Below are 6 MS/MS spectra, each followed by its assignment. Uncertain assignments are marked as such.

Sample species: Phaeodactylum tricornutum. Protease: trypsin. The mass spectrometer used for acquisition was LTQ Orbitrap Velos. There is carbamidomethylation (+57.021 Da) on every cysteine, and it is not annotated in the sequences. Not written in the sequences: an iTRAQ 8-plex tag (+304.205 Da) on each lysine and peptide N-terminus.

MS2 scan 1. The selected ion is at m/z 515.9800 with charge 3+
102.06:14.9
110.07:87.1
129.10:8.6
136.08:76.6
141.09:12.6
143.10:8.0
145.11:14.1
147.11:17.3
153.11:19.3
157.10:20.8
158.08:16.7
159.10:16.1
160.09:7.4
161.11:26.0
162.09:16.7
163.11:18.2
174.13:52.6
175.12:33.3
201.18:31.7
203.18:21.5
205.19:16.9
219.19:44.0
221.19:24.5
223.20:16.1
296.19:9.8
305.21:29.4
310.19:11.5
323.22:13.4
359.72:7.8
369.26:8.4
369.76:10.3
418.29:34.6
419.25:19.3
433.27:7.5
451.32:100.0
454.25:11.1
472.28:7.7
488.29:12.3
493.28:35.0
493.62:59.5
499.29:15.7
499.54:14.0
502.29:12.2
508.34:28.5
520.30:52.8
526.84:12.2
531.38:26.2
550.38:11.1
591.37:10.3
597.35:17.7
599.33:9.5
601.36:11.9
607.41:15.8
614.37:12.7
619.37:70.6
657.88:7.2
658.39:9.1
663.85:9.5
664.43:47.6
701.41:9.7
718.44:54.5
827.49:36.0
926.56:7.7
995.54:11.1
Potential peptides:
1. NTVVYGGVK at M+1: 0.99
Matched intensity: 38% | Species: Phaeodactylum tricornutum
Fragment ions:
102.06:14.9 (?)
110.07:87.1 (?)
129.10:8.6 (?)
136.08:76.6 (Y immonium)
141.09:12.6 (?)
143.10:8.0 (?)
145.11:14.1 (?)
147.11:17.3 (?)
153.11:19.3 (?)
157.10:20.8 (?)
158.08:16.7 (?)
159.10:16.1 (?)
160.09:7.4 (?)
161.11:26.0 (?)
162.09:16.7 (?)
163.11:18.2 (?)
174.13:52.6 (?)
175.12:33.3 (?)
201.18:31.7 (?)
203.18:21.5 (?)
205.19:16.9 (?)
219.19:44.0 (?)
221.19:24.5 (?)
223.20:16.1 (?)
296.19:9.8 (?)
305.21:29.4 (cleaved tag)
310.19:11.5 (?)
323.22:13.4 (?)
359.72:7.8 (?)
369.26:8.4 (?)
369.76:10.3 (?)
418.29:34.6 (?)
419.25:19.3 (b1)
433.27:7.5 (?)
451.32:100.0 (y1)
454.25:11.1 (?)
472.28:7.7 (?)
488.29:12.3 (?)
493.28:35.0 (?)
493.62:59.5 (?)
499.29:15.7 (?)
499.54:14.0 (?)
502.29:12.2 (b2-H2O)
508.34:28.5 (?)
520.30:52.8 (b2)
526.84:12.2 (?)
531.38:26.2 (?)
550.38:11.1 (y2)
591.37:10.3 (a3)
597.35:17.7 (?)
599.33:9.5 (?)
601.36:11.9 (b3-H2O)
607.41:15.8 (y3)
614.37:12.7 (?)
619.37:70.6 (b3)
657.88:7.2 (?)
658.39:9.1 (?)
663.85:9.5 (?)
664.43:47.6 (y4)
701.41:9.7 (b4-NH3)
718.44:54.5 (b4)
827.49:36.0 (y5)
926.56:7.7 (y6)
995.54:11.1 (b7)

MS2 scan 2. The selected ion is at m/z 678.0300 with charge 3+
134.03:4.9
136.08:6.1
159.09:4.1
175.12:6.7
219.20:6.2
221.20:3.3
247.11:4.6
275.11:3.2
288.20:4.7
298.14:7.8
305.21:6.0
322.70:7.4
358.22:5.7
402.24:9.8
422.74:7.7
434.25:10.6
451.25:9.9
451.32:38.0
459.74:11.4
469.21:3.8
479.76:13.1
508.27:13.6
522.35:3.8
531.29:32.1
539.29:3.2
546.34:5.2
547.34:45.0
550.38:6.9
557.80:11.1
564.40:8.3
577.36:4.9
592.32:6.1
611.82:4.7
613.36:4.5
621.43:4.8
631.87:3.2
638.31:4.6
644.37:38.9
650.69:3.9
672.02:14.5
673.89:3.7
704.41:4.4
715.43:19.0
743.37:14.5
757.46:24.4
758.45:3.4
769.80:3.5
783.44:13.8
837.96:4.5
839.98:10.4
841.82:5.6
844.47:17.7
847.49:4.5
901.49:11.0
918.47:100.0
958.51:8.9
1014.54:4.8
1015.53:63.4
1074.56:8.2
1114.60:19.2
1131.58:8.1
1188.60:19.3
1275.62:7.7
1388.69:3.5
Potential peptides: no peptide assigned

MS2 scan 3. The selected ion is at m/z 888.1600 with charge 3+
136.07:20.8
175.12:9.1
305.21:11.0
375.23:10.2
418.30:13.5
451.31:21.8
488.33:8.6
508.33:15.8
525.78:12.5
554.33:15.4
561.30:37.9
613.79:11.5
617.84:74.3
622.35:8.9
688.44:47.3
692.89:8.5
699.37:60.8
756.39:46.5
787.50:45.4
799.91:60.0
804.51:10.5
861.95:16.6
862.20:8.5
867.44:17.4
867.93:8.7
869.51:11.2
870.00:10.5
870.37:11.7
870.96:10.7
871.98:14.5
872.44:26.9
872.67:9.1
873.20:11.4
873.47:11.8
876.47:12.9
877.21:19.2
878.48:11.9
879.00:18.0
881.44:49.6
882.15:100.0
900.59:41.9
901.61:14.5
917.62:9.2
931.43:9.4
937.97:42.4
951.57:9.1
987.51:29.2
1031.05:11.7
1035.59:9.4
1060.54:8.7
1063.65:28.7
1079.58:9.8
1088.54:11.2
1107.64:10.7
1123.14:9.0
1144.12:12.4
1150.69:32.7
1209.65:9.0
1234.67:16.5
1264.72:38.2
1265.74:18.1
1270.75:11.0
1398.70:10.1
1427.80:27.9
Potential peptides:
1. RFPETDAIYNSYLVSLLISR at M+1: 0.99
Matched intensity: 66% | Species: Phaeodactylum tricornutum
Fragment ions:
136.07:20.8 (Y immonium)
175.12:9.1 (y1)
305.21:11.0 (cleaved tag)
375.23:10.2 (y3)
418.30:13.5 (?)
451.31:21.8 (?)
488.33:8.6 (?)
508.33:15.8 (?)
525.78:12.5 (b6++)
554.33:15.4 (?)
561.30:37.9 (b7++)
613.79:11.5 (?)
617.84:74.3 (b8++)
622.35:8.9 (?)
688.44:47.3 (y6)
692.89:8.5 (?)
699.37:60.8 (b9++)
756.39:46.5 (b10++)
787.50:45.4 (y7)
799.91:60.0 (b11++)
804.51:10.5 (?)
861.95:16.6 (?)
862.20:8.5 (?)
867.44:17.4 (?)
867.93:8.7 (?)
869.51:11.2 (?)
870.00:10.5 (?)
870.37:11.7 (?)
870.96:10.7 (?)
871.98:14.5 (?)
872.44:26.9 (b12-H2O++)
872.67:9.1 (?)
873.20:11.4 (?)
873.47:11.8 (?)
876.47:12.9 (?)
877.21:19.2 (?)
878.48:11.9 (?)
879.00:18.0 (?)
881.44:49.6 (b12++)
882.15:100.0 (precursor-NH3+++)
900.59:41.9 (y8)
901.61:14.5 (?)
917.62:9.2 (?)
931.43:9.4 (?)
937.97:42.4 (b13++)
951.57:9.1 (?)
987.51:29.2 (b14++)
1031.05:11.7 (b15++)
1035.59:9.4 (?)
1060.54:8.7 (?)
1063.65:28.7 (y9)
1079.58:9.8 (?)
1088.54:11.2 (?)
1107.64:10.7 (?)
1123.14:9.0 (?)
1144.12:12.4 (b17++)
1150.69:32.7 (y10)
1209.65:9.0 (?)
1234.67:16.5 (b8)
1264.72:38.2 (y11)
1265.74:18.1 (?)
1270.75:11.0 (?)
1398.70:10.1 (?)
1427.80:27.9 (y12)

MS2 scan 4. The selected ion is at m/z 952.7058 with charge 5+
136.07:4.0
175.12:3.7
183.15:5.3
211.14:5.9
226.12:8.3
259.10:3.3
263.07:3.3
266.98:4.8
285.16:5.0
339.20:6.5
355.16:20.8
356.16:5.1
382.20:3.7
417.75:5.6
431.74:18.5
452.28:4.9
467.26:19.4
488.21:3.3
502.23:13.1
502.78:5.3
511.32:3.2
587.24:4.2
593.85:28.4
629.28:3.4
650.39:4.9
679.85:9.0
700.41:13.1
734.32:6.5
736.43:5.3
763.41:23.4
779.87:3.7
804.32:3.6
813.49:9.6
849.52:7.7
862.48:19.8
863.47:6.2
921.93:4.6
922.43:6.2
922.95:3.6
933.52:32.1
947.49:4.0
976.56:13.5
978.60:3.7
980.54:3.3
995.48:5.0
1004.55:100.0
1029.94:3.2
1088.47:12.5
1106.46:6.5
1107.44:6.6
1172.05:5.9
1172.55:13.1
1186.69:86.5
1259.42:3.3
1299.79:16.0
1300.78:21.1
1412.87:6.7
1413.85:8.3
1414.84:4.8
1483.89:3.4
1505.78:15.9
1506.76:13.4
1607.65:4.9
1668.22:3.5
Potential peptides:
1. TELDVAAPQEFPNDM[Oxidation]IFEQDPIQIVNAILPLYLNGQILR at M+1: 0.55
2. TELDVAAPQEFPN[Deamidated]DM[Oxidation]IFEQDPIQIVNAILPLYLNGQILR: 0.10
3. TELDVAAPQEFPNDM[Oxidation]IFEQDPIQIVN[Deamidated]AILPLYLNGQILR: 0.10
4. something else: 0.25
Fragment ions (top candidate):
136.07:4.0 (Y immonium)
175.12:3.7 (y1)
183.15:5.3 (int. PI-CO)
211.14:5.9 (int. PI)
226.12:8.3 (int. PQ)
259.10:3.3 (?)
263.07:3.3 (?)
266.98:4.8 (?)
285.16:5.0 (int. VNA)
339.20:6.5 (int. PIQ)
355.16:20.8 (int. PQE)
356.16:5.1 (?)
382.20:3.7 (?)
417.75:5.6 (?)
431.74:18.5 (?)
452.28:4.9 (int. PIQI)
467.26:19.4 (?)
488.21:3.3 (int. EFPN)
502.23:13.1 (int. PQEF)
502.78:5.3 (?)
511.32:3.2 (?)
587.24:4.2 (int. PNDM[Oxidation]I)
593.85:28.4 (y10++)
629.28:3.4 (?)
650.39:4.9 (y11++)
679.85:9.0 (?)
700.41:13.1 (y6)
734.32:6.5 (int. PNDM[Oxidation]IF)
736.43:5.3 (?)
763.41:23.4 (b4)
779.87:3.7 (?)
804.32:3.6 (?)
813.49:9.6 (y7)
849.52:7.7 (?)
862.48:19.8 (b5)
863.47:6.2 (?)
921.93:4.6 (?)
922.43:6.2 (?)
922.95:3.6 (?)
933.52:32.1 (b6)
947.49:4.0 (?)
976.56:13.5 (y8)
978.60:3.7 (?)
980.54:3.3 (?)
995.48:5.0 (?)
1004.55:100.0 (b7)
1029.94:3.2 (?)
1088.47:12.5 (?)
1106.46:6.5 (?)
1107.44:6.6 (?)
1172.05:5.9 (?)
1172.55:13.1 (?)
1186.69:86.5 (y10)
1259.42:3.3 (?)
1299.79:16.0 (y11)
1300.78:21.1 (y11 isotope)
1412.87:6.7 (y12)
1413.85:8.3 (?)
1414.84:4.8 (?)
1483.89:3.4 (y13)
1505.78:15.9 (b11)
1506.76:13.4 (?)
1607.65:4.9 (?)
1668.22:3.5 (?)

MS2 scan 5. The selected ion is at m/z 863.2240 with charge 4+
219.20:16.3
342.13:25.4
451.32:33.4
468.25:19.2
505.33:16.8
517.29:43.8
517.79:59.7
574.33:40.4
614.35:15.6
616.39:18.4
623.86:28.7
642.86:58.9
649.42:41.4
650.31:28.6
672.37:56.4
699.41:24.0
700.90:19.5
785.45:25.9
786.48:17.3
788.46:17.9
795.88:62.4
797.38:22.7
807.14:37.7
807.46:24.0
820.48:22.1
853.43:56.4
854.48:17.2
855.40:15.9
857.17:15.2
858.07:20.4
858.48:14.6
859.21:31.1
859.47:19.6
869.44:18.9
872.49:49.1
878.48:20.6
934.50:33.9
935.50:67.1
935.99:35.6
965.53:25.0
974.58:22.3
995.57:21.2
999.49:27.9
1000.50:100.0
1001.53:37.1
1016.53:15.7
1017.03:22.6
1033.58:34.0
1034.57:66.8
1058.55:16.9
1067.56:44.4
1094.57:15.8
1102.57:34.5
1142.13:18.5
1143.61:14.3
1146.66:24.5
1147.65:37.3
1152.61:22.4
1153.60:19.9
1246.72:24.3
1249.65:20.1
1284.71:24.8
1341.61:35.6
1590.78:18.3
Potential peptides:
1. SIESVN[Deamidated]VIVATYNDELLGDVQVHPTK: 0.98
Matched intensity: 27% | Species: Phaeodactylum tricornutum
Fragment ions:
219.20:16.3 (?)
342.13:25.4 (?)
451.32:33.4 (y1)
468.25:19.2 (?)
505.33:16.8 (b2)
517.29:43.8 (?)
517.79:59.7 (?)
574.33:40.4 (?)
614.35:15.6 (y8++)
616.39:18.4 (?)
623.86:28.7 (?)
642.86:58.9 (y9++)
649.42:41.4 (y3)
650.31:28.6 (?)
672.37:56.4 (?)
699.41:24.0 (y10++)
700.90:19.5 (?)
785.45:25.9 (?)
786.48:17.3 (y4)
788.46:17.9 (?)
795.88:62.4 (?)
797.38:22.7 (?)
807.14:37.7 (?)
807.46:24.0 (?)
820.48:22.1 (b5)
853.43:56.4 (?)
854.48:17.2 (?)
855.40:15.9 (?)
857.17:15.2 (?)
858.07:20.4 (?)
858.48:14.6 (?)
859.21:31.1 (?)
859.47:19.6 (?)
869.44:18.9 (?)
872.49:49.1 (?)
878.48:20.6 (?)
934.50:33.9 (?)
935.50:67.1 (b6)
935.99:35.6 (?)
965.53:25.0 (?)
974.58:22.3 (?)
995.57:21.2 (?)
999.49:27.9 (?)
1000.50:100.0 (?)
1001.53:37.1 (?)
1016.53:15.7 (y15++)
1017.03:22.6 (?)
1033.58:34.0 (?)
1034.57:66.8 (b7)
1058.55:16.9 (y16-NH3++)
1067.56:44.4 (?)
1094.57:15.8 (?)
1102.57:34.5 (y17++)
1142.13:18.5 (?)
1143.61:14.3 (y18-NH3++)
1146.66:24.5 (?)
1147.65:37.3 (b8)
1152.61:22.4 (?)
1153.60:19.9 (?)
1246.72:24.3 (b9)
1249.65:20.1 (?)
1284.71:24.8 (y9)
1341.61:35.6 (?)
1590.78:18.3 (?)

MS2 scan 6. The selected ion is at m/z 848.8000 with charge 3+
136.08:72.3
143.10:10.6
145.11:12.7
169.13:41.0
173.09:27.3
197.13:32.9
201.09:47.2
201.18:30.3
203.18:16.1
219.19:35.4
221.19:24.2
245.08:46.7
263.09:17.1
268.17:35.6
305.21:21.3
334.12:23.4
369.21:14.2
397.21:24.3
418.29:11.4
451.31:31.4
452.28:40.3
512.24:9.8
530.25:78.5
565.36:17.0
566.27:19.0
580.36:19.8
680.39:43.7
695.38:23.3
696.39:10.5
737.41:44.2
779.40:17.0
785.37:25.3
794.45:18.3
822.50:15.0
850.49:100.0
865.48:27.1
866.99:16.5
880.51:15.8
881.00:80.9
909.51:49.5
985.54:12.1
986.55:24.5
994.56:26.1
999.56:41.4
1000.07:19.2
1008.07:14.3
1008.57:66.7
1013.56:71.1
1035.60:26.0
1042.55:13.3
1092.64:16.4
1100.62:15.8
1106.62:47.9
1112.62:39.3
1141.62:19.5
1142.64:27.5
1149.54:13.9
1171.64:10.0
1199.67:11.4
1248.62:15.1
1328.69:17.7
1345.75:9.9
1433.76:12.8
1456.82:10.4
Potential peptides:
1. LCSNPDTGVFIGLAVDEK at M+1: 0.90
Matched intensity: 12% | Species: Phaeodactylum tricornutum
Fragment ions:
136.08:72.3 (?)
143.10:10.6 (?)
145.11:12.7 (?)
169.13:41.0 (?)
173.09:27.3 (?)
197.13:32.9 (?)
201.09:47.2 (?)
201.18:30.3 (?)
203.18:16.1 (?)
219.19:35.4 (?)
221.19:24.2 (?)
245.08:46.7 (?)
263.09:17.1 (?)
268.17:35.6 (?)
305.21:21.3 (cleaved tag)
334.12:23.4 (?)
369.21:14.2 (?)
397.21:24.3 (?)
418.29:11.4 (b1)
451.31:31.4 (y1)
452.28:40.3 (?)
512.24:9.8 (?)
530.25:78.5 (?)
565.36:17.0 (?)
566.27:19.0 (?)
580.36:19.8 (y2)
680.39:43.7 (?)
695.38:23.3 (y3)
696.39:10.5 (?)
737.41:44.2 (?)
779.40:17.0 (b4)
785.37:25.3 (?)
794.45:18.3 (y4)
822.50:15.0 (?)
850.49:100.0 (?)
865.48:27.1 (y5)
866.99:16.5 (?)
880.51:15.8 (?)
881.00:80.9 (?)
909.51:49.5 (?)
985.54:12.1 (?)
986.55:24.5 (?)
994.56:26.1 (?)
999.56:41.4 (?)
1000.07:19.2 (?)
1008.07:14.3 (?)
1008.57:66.7 (?)
1013.56:71.1 (?)
1035.60:26.0 (y7)
1042.55:13.3 (?)
1092.64:16.4 (?)
1100.62:15.8 (?)
1106.62:47.9 (?)
1112.62:39.3 (?)
1141.62:19.5 (?)
1142.64:27.5 (?)
1149.54:13.9 (b8)
1171.64:10.0 (?)
1199.67:11.4 (?)
1248.62:15.1 (b9)
1328.69:17.7 (?)
1345.75:9.9 (?)
1433.76:12.8 (?)
1456.82:10.4 (?)